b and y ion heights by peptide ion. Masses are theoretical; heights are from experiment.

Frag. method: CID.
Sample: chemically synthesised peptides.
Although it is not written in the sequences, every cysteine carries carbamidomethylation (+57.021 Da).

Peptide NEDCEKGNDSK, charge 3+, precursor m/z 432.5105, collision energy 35
175.090 / 1 y3 2+ | 234.145 / 24 y2 | 244.093 / 21 b2 | 359.120 / 1 b3 |
389.190 / 27 y7 2+ | 417.158 / 24 b7 2+ | 469.206 / 35 y8 2+ | 474.180 / 11 b8 2+ |
520.236 / 10 y5 | 526.719 / 100 y9 2+ | 531.693 / 46 b9 2+ | 591.241 / 38 y10 2+ |
776.288 / 1 b6

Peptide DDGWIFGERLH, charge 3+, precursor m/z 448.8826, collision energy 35
156.077 / 16 y1 | 213.135 / 3 y3 2+ | 231.061 / 21 b2 | 269.161 / 2 y2 |
288.083 / 4 b3 | 306.167 / 9 y5 2+ | 379.701 / 36 y6 2+ | 425.262 / 13 y3 |
436.243 / 99 y7 2+ | 474.162 / 8 b4 | 529.283 / 25 y8 2+ | 538.743 / 5 b9 2+ |
554.305 / 6 y4 | 557.793 / 100 y9 2+ | 587.246 / 7 b5 | 595.285 / 6 b10 2+ |
611.326 / 12 y5 | 615.307 / 8 y10 2+ | 734.314 / 1 b6 | 758.394 / 2 y6 |
791.336 / 1 b7 | 871.478 / 1 y7 | 920.378 / 1 b8

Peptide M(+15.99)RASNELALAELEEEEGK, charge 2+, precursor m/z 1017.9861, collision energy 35
304.144 / 5 b2 | 333.177 / 7 y3 | 375.181 / 4 b3 | 462.213 / 27 b4 |
462.219 / 27 y4 | 517.238 / 10 y9 2+ | 537.274 / 10 b10 2+ | 576.256 / 6 b5 |
591.262 / 47 y5 | 601.795 / 9 b11 2+ | 609.298 / 8 y11 2+ | 658.337 / 5 b12 2+ |
665.840 / 3 y12 2+ | 705.298 / 38 b6 | 720.305 / 52 y6 | 730.362 / 3 y13 2+ |
787.380 / 9 b14 2+ | 787.383 / 9 y14 2+ | 818.383 / 41 b7 | 833.389 / 96 y7 |
851.901 / 3 b15 2+ | 866.418 / 4 y16 2+ | 889.420 / 63 b8 | 916.423 / 9 b16 2+ |
944.468 / 29 y17 2+ | 944.933 / 29 b17 2+ | 962.431 / 76 y8 | 1002.504 / 100 b9 |
1033.468 / 84 y9 | 1073.541 / 77 b10 | 1146.552 / 57 y10 | 1202.583 / 89 b11 |
1217.590 / 66 y11 | 1315.667 / 56 b12 | 1330.674 / 38 y12 | 1444.710 / 59 b13 |
1459.716 / 9 y13 | 1573.753 / 37 b14 | 1573.759 / 37 y14 | 1660.791 / 5 y15 |
1702.795 / 37 b15 | 1731.828 / 10 y16 | 1831.838 / 43 b16 | 1888.859 / 4 b17

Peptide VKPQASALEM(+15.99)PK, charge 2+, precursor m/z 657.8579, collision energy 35
228.171 / 3 b2 | 244.166 / 1 y2 | 306.179 / 1 b6 2+ | 325.223 / 1 b3 |
391.201 / 3 y3 | 396.202 / 1 y7 2+ | 431.721 / 1 y8 2+ | 453.282 / 1 b4 |
495.750 / 1 y9 2+ | 520.244 / 2 y4 | 524.319 / 1 b5 | 536.279 / 1 b10 2+ |
544.276 / 100 y10 2+ | 584.805 / 7 b11 2+ | 608.324 / 5 y11 2+ | 611.351 / 4 b6 |
633.328 / 6 y5 | 682.388 / 1 b7 | 704.365 / 3 y6 | 791.397 / 6 y7 |
795.472 / 1 b8 | 862.434 / 6 y8 | 924.515 / 3 b9 | 990.492 / 1 y9 |
1071.550 / 1 b10 | 1087.545 / 45 y10

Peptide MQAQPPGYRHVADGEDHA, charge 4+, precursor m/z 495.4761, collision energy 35
227.114 / 2 y2 | 236.095 / 1 y4 2+ | 260.106 / 23 b2 | 317.470 / 1 y9 3+ |
331.143 / 4 b3 | 342.141 / 2 y3 | 357.638 / 1 y7 2+ | 369.504 / 1 y10 3+ |
389.522 / 2 b10 3+ | 407.172 / 4 y8 2+ | 422.545 / 10 b11 3+ | 423.858 / 1 y11 3+ |
442.866 / 3 y12 3+ | 446.224 / 22 b12 3+ | 459.202 / 8 b4 | 471.183 / 2 y4 |
475.216 / 4 y13 3+ | 475.702 / 2 y9 2+ | 484.566 / 8 b13 3+ | 503.574 / 1 b14 3+ |
507.567 / 100 y14 3+ | 515.250 / 1 b9 2+ | 528.205 / 7 y5 | 546.588 / 2 b15 3+ |
550.254 / 3 y15 3+ | 553.752 / 1 y10 2+ | 556.255 / 1 b5 | 573.933 / 88 y16 3+ |
583.780 / 16 b10 2+ | 584.930 / 7 b16 3+ | 630.616 / 1 b17 3+ | 633.314 / 2 b11 2+ |
635.284 / 1 y11 2+ | 643.232 / 12 y6 | 653.308 / 1 b6 | 663.795 / 5 y12 2+ |
668.833 / 3 b12 2+ | 710.329 / 1 b7 | 712.321 / 13 y13 2+ | 714.269 / 8 y7 |
726.346 / 1 b13 2+ | 754.857 / 1 b14 2+ | 760.847 / 74 y14 2+ | 813.337 / 1 y8 |
819.378 / 1 b15 2+ | 824.877 / 1 y15 2+ | 1166.552 / 1 b10

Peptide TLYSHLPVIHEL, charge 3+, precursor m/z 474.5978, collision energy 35
215.139 / 7 b2 | 256.147 / 1 y4 2+ | 261.145 / 1 y2 | 301.650 / 1 b5 2+ |
305.682 / 1 y5 2+ | 354.208 / 5 y6 2+ | 358.192 / 2 b6 2+ | 378.202 / 1 b3 |
398.203 / 1 y3 | 406.719 / 1 b7 2+ | 410.750 / 1 y7 2+ | 456.253 / 1 b8 2+ |
465.234 / 1 b4 | 479.279 / 1 y8 2+ | 511.287 / 1 y4 | 512.795 / 1 b9 2+ |
522.795 / 4 y9 2+ | 581.324 / 1 b10 2+ | 602.293 / 1 b5 | 604.327 / 100 y10 2+ |
610.356 / 1 y5 | 645.846 / 1 b11 2+ | 660.869 / 3 y11 2+ | 707.409 / 5 y6 |
715.377 / 2 b6 | 812.430 / 1 b7 | 820.493 / 1 y7 | 911.499 / 1 b8 |
957.552 / 1 y8 | 1024.583 / 1 b9 | 1044.584 / 1 y9

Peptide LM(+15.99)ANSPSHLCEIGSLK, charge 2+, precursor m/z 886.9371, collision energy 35
260.197 / 2 y2 | 261.127 / 3 b2 | 332.164 / 8 b3 | 347.229 / 5 y3 |
404.250 / 24 y4 | 446.207 / 5 b4 | 460.250 / 1 y8 2+ | 484.237 / 1 b9 2+ |
517.334 / 24 y5 | 528.779 / 4 y9 2+ | 533.239 / 13 b5 | 564.252 / 1 b10 2+ |
572.295 / 4 y10 2+ | 620.821 / 14 y11 2+ | 628.774 / 14 b11 2+ | 630.292 / 3 b6 |
646.377 / 18 y6 | 664.337 / 16 y12 2+ | 685.316 / 11 b12 2+ | 713.826 / 10 b13 2+ |
717.324 / 5 b7 | 721.359 / 19 y13 2+ | 756.877 / 56 y14 2+ | 757.342 / 68 b14 2+ |
806.408 / 41 y7 | 813.884 / 15 b15 2+ | 830.395 / 62 y15 2+ | 854.383 / 16 b8 |
919.492 / 31 y8 | 967.467 / 19 b9 | 1056.551 / 19 y9 | 1127.497 / 7 b10 |
1143.583 / 13 y10 | 1240.635 / 100 y11 | 1256.540 / 63 b11 | 1327.667 / 35 y12 |
1369.624 / 26 b12 | 1426.645 / 8 b13 | 1441.710 / 14 y13 | 1512.748 / 18 y14 |
1513.677 / 16 b14 | 1626.761 / 8 b15

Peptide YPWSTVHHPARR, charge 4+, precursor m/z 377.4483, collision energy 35
111.078 / 1 y2 3+ | 166.114 / 1 y2 2+ | 167.108 / 1 y4 3+ | 175.119 / 2 y1 |
212.794 / 1 y5 3+ | 250.159 / 6 y4 2+ | 258.481 / 6 y6 3+ | 261.123 / 5 b2 |
291.504 / 1 y7 3+ | 318.688 / 10 y5 2+ | 325.186 / 1 y8 3+ | 331.220 / 1 y2 |
336.828 / 82 b8 3+ | 354.197 / 8 y9 3+ | 387.218 / 13 y6 2+ | 392.858 / 1 b10 3+ |
402.257 / 4 y3 | 436.208 / 3 b7 2+ | 436.752 / 7 y7 2+ | 444.891 / 3 b11 3+ |
447.203 / 1 b3 | 448.574 / 100 y11 3+ | 487.276 / 7 y8 2+ | 499.310 / 3 y4 |
504.738 / 1 b8 2+ | 530.792 / 13 y9 2+ | 534.235 / 1 b4 | 553.264 / 1 b9 2+ |
623.831 / 6 y10 2+ | 635.282 / 1 b5 | 636.369 / 1 y5 | 666.833 / 1 b11 2+ |
672.358 / 1 y11 2+ | 734.351 / 1 b6 | 773.428 / 1 y6 | 871.410 / 1 b7 |
872.496 / 1 y7 | 973.544 / 1 y8

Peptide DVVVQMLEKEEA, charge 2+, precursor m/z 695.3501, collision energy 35
215.103 / 1 b2 | 219.098 / 2 y2 | 314.171 / 3 b3 | 348.140 / 2 y3 |
413.239 / 4 b4 | 425.205 / 1 y7 2+ | 476.235 / 6 y4 | 489.234 / 1 y8 2+ |
521.784 / 17 b9 2+ | 541.298 / 2 b5 | 586.305 / 58 b10 2+ | 588.302 / 6 y10 2+ |
605.278 / 4 y5 | 650.826 / 100 b11 2+ | 672.339 / 7 b6 | 718.362 / 1 y6 |
785.423 / 6 b7 | 849.402 / 2 y7 | 914.465 / 16 b8 | 977.461 / 2 y8 |
1042.560 / 12 b9 | 1076.529 / 2 y9 | 1171.603 / 27 b10 | 1175.598 / 1 y10 |
1274.666 / 1 y11 | 1300.645 / 1 b11

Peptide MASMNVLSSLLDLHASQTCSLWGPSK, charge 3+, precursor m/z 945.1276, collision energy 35
290.117 / 1 b3 | 331.198 / 1 y3 | 344.195 / 1 y6 2+ | 388.219 / 3 y4 |
421.157 / 1 b4 | 467.726 / 1 y8 2+ | 518.250 / 4 y9 2+ | 535.200 / 3 b5 |
574.298 / 4 y5 | 582.279 / 2 y10 2+ | 634.269 / 5 b6 | 661.314 / 2 y12 2+ |
687.382 / 3 y6 | 729.843 / 7 y13 2+ | 747.353 / 7 b7 | 774.414 / 4 y7 |
786.385 / 11 y14 2+ | 792.400 / 5 b15 2+ | 834.385 / 4 b8 | 843.899 / 11 y15 2+ |
899.945 / 11 b17 2+ | 900.441 / 11 y16 2+ | 921.417 / 2 b9 | 934.445 / 5 y8 |
950.469 / 1 b18 2+ | 956.983 / 5 y17 2+ | 1000.499 / 24 y18 2+ | 1030.484 / 3 b19 2+ |
1034.501 / 5 b10 | 1035.493 / 9 y9 | 1044.015 / 64 y19 2+ | 1074.000 / 5 b20 2+ |
1100.557 / 100 y20 2+ | 1130.542 / 3 b21 2+ | 1147.585 / 4 b11 | 1150.091 / 30 y21 2+ |
1163.551 / 5 y10 | 1207.113 / 35 y22 2+ | 1223.582 / 5 b22 2+ | 1250.583 / 3 y11 |
1262.612 / 2 b12 | 1272.633 / 19 y23 2+ | 1300.619 / 2 b24 2+ | 1316.149 / 40 y24 2+ |
1321.620 / 4 y12 | 1351.667 / 10 y25 2+ | 1375.696 / 1 b13 | 1458.679 / 1 y13 |
1512.755 / 1 b14 | 1571.763 / 2 y14 | 1583.792 / 1 b15 | 1686.790 / 1 y15 |
1798.883 / 1 b17 | 1799.875 / 1 y16

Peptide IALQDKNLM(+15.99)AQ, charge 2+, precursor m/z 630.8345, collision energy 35
185.128 / 5 b2 | 218.114 / 36 y2 | 298.213 / 12 b3 | 365.149 / 24 y3 |
392.222 / 1 b7 2+ | 418.203 / 1 y7 2+ | 426.271 / 14 b4 | 448.764 / 1 b8 2+ |
478.233 / 8 y4 | 482.232 / 11 y8 2+ | 522.281 / 19 b9 2+ | 538.774 / 100 y9 2+ |
541.298 / 17 b5 | 557.800 / 40 b10 2+ | 574.292 / 16 y10 2+ | 592.276 / 10 y5 |
669.393 / 10 b6 | 720.371 / 19 y6 | 783.436 / 10 b7 | 835.398 / 52 y7 |
896.520 / 36 b8 | 963.456 / 31 y8 | 1043.555 / 96 b9 | 1076.541 / 9 y9 |
1114.593 / 55 b10 | 1147.578 / 2 y10

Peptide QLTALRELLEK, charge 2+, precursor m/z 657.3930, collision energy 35
242.150 / 10 b2 | 276.155 / 29 y2 | 342.214 / 1 b6 2+ | 343.198 / 5 b3 |
389.239 / 32 y3 | 394.237 / 1 y6 2+ | 406.735 / 1 b7 2+ | 414.235 / 3 b4 |
450.779 / 2 y7 2+ | 463.277 / 5 b8 2+ | 486.298 / 5 y8 2+ | 502.324 / 36 y4 |
519.819 / 4 b9 2+ | 527.319 / 5 b5 | 536.822 / 38 y9 2+ | 584.340 / 35 b10 2+ |
593.364 / 25 y10 2+ | 631.366 / 26 y5 | 683.420 / 8 b6 | 787.467 / 26 y6 |
812.462 / 40 b7 | 900.551 / 24 y7 | 925.547 / 56 b8 | 971.588 / 34 y8 |
1038.631 / 100 b9 | 1072.636 / 88 y9 | 1167.673 / 97 b10 | 1185.720 / 20 y10